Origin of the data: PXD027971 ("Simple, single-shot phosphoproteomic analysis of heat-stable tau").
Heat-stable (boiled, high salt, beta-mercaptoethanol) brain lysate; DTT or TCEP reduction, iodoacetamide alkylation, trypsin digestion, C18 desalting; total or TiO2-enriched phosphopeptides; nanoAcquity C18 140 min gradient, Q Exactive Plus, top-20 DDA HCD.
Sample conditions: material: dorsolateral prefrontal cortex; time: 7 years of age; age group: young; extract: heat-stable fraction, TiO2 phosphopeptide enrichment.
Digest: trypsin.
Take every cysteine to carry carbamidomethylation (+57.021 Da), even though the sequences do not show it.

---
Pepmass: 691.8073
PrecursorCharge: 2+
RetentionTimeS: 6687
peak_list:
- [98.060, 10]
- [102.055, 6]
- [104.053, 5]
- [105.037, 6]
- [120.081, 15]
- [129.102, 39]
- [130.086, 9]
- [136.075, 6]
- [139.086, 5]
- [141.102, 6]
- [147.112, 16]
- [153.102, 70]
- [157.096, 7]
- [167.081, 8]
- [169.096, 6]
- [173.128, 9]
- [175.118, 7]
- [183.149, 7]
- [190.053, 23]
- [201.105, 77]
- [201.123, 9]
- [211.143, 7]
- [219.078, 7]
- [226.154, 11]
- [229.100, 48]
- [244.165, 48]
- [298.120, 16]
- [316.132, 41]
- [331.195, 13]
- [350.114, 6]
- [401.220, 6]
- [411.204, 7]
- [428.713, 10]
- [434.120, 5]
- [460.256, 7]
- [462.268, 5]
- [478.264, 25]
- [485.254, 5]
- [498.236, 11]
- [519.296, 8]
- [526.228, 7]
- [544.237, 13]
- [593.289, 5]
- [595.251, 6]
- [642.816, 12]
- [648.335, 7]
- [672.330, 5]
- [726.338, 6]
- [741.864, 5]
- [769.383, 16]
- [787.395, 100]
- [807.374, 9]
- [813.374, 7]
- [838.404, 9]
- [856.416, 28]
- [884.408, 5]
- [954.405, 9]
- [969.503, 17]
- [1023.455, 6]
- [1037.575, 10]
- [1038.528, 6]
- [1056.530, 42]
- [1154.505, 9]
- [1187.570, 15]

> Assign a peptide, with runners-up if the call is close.
PMSIS(ph)PPDFSPK
Conf.: 0.99
Close rivals: nothing close

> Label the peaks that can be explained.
{"imm M": 104.053, "imm F": 120.081, "y1-H2O": 129.102, "y1-NH3": 130.086, "y1": 147.112, "int(SI-CO)": 173.128, "a2": 201.105, "int(SI)": 201.123, "int(MS)": 219.078, "y2-H2O": 226.154, "b2": 229.100, "y2": 244.165, "b3-H2O": 298.120, "b3": 316.132, "y3": 331.195, "b4-H2O": 411.204, "y8-H3PO4^2+": 428.713, "y4-H2O": 460.256, "y4": 478.264, "y9-H3PO4^2+": 485.254, "b5-H3PO4": 498.236, "int(PPDFS)": 544.237, "y5": 593.289, "parent-H3PO4^2+": 642.816, "y6-H2O": 672.330, "y7-H2O": 769.383, "y7": 787.395, "b8-H3PO4": 807.374, "y8-H3PO4": 856.416, "y9-H3PO4": 969.503, "y10-H3PO4": 1056.530, "y10": 1154.505, "y11-H3PO4": 1187.570}